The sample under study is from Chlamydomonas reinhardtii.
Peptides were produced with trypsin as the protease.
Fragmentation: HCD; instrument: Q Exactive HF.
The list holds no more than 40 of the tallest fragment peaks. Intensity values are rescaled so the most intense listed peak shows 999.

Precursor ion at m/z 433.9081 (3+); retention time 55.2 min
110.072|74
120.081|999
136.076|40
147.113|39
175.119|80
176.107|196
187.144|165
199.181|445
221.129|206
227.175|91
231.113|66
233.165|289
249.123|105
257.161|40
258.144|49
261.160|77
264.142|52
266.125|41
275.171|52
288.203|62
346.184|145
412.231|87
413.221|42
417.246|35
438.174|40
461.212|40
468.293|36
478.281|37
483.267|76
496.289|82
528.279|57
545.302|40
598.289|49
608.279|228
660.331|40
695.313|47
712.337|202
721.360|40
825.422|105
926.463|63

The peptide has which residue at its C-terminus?
It is lysine (K).

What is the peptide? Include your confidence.
IIFTINDAHQK 99%

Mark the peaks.
y1+	147.113
y2+	275.171
y3+	412.231
y4+	483.267
y5+	598.289
y6+	712.337
y7+	825.422
y7++	413.221
y8+	926.463
b2+	227.175
y2-H2O+	257.161
y2-NH3+	258.144
y6-NH3+	695.313
a2+	199.181
int FT-CO	221.129
int FT-H2O	231.113
int IF-CO	233.165
int FT	249.123
int IF	261.160
int HQ	266.125
int NDAH	438.174
immonium H	110.072
immonium F	120.081

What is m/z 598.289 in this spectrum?
m/z 598.289 = y5+; the last 5 residues (DAHQK), charge 1+.

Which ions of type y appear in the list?
y1, y2, y3, y4, y5, y6, y7 and y8.

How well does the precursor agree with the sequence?
Taking 433.9067 as the calculated m/z, the error equals +3.2 ppm.

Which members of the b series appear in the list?
b2.